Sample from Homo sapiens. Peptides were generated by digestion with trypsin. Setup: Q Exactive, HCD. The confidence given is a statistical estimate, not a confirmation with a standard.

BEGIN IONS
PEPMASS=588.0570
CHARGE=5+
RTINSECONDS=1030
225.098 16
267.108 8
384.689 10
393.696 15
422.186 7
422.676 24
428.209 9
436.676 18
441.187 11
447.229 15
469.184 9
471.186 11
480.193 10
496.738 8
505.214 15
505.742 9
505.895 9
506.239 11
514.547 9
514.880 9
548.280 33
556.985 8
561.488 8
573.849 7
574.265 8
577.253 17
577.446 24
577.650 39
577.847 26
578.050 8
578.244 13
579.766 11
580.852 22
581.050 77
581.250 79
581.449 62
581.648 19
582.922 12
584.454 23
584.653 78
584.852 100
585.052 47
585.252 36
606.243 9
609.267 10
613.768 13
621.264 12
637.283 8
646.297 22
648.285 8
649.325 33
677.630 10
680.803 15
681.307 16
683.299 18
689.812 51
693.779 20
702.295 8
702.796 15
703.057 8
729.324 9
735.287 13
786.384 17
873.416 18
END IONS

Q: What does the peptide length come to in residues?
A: Residues: 27.

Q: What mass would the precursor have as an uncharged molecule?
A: Taking the proton mass 1.00728 off the m/z and then multiplying by 5 gives 2935.249 Da.

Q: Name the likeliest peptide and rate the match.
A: QGYHHEHSVDSSGHSGSHHSHTTSQGR
Probability correct: 99%

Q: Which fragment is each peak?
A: 225.10 is internal HS, 267.11 is internal HE, 384.69 is y(7)-H2O++, 393.70 is y(7)++, 428.21 is y(8)-H2O++, 436.68 is b(7)-NH3++, 447.23 is y(4)+, 469.18 is b(4)-NH3+, 480.19 is b(8)-NH3++, 496.74 is y(9)-H2O++, 505.74 is y(9)++, 505.90 is y(14)+++, 506.24 is y(9)++ M+1, 548.28 is y(5)+, 574.27 is y(10)++, 582.92 is y(17)+++, 584.45 is precursor-H2O^5, 584.65 is precursor-NH3^5, 584.85 is precursor-NH3^5 M+1, 585.05 is precursor-NH3^5 M+2, 585.25 is precursor-NH3^5 M+3, 606.24 is b(5)-NH3+, 609.27 is y(11)-NH3++, 621.26 is y(18)+++, 637.28 is y(12)-H2O++, 646.30 is y(12)++, 649.33 is y(6)+, 680.80 is y(13)-H2O++, 681.31 is y(13)-NH3++, 683.30 is y(20)+++, 689.81 is y(13)++, 702.30 is b(13)-H2O++, 735.29 is b(6)-NH3+, 786.38 is y(7)+, 873.42 is y(8)+

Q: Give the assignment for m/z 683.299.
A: m/z 683.299 corresponds to y(20)+++, i.e. the last 20 residues (SVDSSGHSGSHHSHTTSQGR), charge 3+.